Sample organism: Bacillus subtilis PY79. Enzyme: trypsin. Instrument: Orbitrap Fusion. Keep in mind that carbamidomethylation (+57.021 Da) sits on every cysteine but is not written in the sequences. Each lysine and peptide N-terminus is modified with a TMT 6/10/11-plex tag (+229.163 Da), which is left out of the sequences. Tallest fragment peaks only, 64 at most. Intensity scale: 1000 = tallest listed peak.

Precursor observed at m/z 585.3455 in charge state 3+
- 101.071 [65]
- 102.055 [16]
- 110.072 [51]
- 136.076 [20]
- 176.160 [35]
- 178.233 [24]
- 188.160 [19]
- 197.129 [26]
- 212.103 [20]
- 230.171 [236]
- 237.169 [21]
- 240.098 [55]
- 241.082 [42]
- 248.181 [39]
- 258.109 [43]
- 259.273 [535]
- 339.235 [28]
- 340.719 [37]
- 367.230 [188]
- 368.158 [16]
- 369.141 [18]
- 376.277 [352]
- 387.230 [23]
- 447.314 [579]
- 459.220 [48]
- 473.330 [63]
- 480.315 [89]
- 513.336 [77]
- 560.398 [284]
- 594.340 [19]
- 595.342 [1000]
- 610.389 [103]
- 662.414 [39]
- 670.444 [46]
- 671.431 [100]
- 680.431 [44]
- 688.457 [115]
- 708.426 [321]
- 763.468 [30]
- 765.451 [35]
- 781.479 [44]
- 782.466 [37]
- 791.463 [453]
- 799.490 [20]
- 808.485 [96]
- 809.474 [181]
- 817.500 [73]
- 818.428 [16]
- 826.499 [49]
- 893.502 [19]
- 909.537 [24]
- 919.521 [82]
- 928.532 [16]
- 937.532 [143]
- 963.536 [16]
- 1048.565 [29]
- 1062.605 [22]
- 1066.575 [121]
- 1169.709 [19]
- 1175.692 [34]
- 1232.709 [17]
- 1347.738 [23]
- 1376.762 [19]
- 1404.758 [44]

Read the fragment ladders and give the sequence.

Precursor (3+) at m/z 585.3455: neutral mass 1753.015 Da.

y ladder as read from the C-terminus, with water plus a proton (19.018) as the base:
y1 376.277: +357.259 = K(+229.16)
y2 447.314: +71.037 = A
y3 560.398: +113.084 = L/I
y4 688.457: +128.059 = Q
y5 817.500: +129.043 = E
Last y ion to whole peptide (MH+): 936.52 = a gap, not read here

From the N-terminus, the b series, with one proton (1.007) as its origin:
b1 367.230: +366.223 = H with the terminal +229.16
b2 480.315: +113.085 = L/I
b3 595.342: +115.027 = D
b4 708.426: +113.084 = L/I
b5 809.474: +101.048 = T
b6 937.532: +128.058 = Q
b7 1066.575: +129.043 = E

It matches HLDLTQEQLAK, which is 1753.014 Da by calculation. Caveat: nothing in these steps tells L from I.

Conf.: confident, 99%
What each peak is: 595.342: b3, 447.314: y2, 791.463: b5-H2O, 376.277: y1, 708.426: b4, 560.398: y3, 230.171: cleaved tag, 367.230: b1, 809.474: b5, 937.532: b6, 1066.575: b7, 688.457: y4, 671.431: y4-NH3, 480.315: b2, 919.521: b6-H2O, 817.500: y5, 101.071: imm(Q), 240.098: QE-H2O internal, 110.072: imm(H), 670.444: y4-H2O, 781.479: a5, 680.431: a4, 258.109: QE internal, 1048.565: b7-H2O, 339.235: a1, 909.537: a6, 799.490: y5-H2O, 102.055: imm(E), 928.532: y6-NH3